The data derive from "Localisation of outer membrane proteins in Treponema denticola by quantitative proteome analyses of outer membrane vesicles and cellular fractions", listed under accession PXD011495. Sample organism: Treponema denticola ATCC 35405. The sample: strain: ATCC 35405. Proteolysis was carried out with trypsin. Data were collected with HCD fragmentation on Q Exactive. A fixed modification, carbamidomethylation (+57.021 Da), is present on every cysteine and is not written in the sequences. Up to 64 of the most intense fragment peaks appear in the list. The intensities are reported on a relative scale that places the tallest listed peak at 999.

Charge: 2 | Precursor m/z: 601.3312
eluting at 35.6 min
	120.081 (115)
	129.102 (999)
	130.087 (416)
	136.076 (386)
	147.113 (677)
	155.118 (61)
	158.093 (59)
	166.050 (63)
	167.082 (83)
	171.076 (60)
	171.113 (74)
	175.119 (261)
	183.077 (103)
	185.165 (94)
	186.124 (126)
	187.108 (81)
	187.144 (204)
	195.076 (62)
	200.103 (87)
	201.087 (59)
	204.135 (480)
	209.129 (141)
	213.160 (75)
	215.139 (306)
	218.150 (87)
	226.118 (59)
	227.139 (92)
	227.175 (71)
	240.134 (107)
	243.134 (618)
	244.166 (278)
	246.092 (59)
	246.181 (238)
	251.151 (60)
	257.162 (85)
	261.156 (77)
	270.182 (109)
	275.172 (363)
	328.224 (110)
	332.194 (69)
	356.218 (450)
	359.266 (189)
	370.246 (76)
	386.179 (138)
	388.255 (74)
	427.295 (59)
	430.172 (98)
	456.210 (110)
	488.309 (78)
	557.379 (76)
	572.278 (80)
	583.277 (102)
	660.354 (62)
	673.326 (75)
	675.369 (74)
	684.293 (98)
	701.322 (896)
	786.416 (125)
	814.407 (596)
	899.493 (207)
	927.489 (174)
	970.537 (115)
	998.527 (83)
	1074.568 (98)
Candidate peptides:
1) RNDSVEIIAGK (0.99)
Calculated monoisotopic mass: 1200.6463 Da
Mass error: +1.3 ppm
Bond coverage: 7 of 10
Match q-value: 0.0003
Precursor neutral mass: 1200.648 Da
Peaks accounted for: y1-H2O at 129.102 | y1-NH3 at 130.087 | y1 at 147.113 | y2-H2O at 186.124 | y2-NH3 at 187.108 | y2 at 204.135 | y3-H2O at 257.162 | y3 at 275.172 | internal-EII at 356.218 | y4-H2O at 370.246 | b3 at 386.179 | y4 at 388.255 | b5 at 572.278 | a6 at 673.326 | b6-NH3 at 684.293 | b6 at 701.322 | a7 at 786.416 | b7 at 814.407 | a8 at 899.493 | b8 at 927.489 | a9 at 970.537 | b9 at 998.527